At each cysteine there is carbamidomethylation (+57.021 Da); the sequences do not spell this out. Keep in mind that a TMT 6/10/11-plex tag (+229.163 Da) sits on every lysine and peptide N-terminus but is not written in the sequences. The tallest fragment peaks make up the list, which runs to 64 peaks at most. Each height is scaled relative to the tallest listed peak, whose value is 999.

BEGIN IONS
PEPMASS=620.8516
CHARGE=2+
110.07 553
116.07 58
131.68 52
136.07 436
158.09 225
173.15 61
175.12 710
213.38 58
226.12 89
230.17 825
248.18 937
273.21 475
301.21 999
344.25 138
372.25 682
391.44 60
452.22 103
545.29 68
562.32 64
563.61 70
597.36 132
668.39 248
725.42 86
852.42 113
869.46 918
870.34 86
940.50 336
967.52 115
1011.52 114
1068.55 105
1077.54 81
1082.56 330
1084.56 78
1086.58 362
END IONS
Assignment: AAPGAAGNGAVR, confident, 99%
Modifications: only the fixed ones
Elemental formula: C49[13C]4H90N17[15N]O16
Intensity explained: 62%
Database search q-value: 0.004
Source protein: Protein FAM89A (FAM89A, Q96GI7)
Assigned peaks:
- b1, 301.21
- y10, 869.46
- tag ion, 230.17
- y1, 175.12
- b2, 372.25
- a1, 273.21
- y11, 940.50
- b6, 668.39
- y1-17, 158.09
- a2, 344.25
- b5, 597.36
- b10, 967.52
- y10-17, 852.42
- APG internal, 226.12
- b7, 725.42

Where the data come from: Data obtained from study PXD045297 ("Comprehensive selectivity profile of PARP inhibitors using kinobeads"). Species sampled: Homo sapiens. Sample details: material: lysate mix of HEK293, K-562, HepG2 cells and placenta; method: kinobeads pull-down, TMT labelled. The digesting enzyme was trypsin.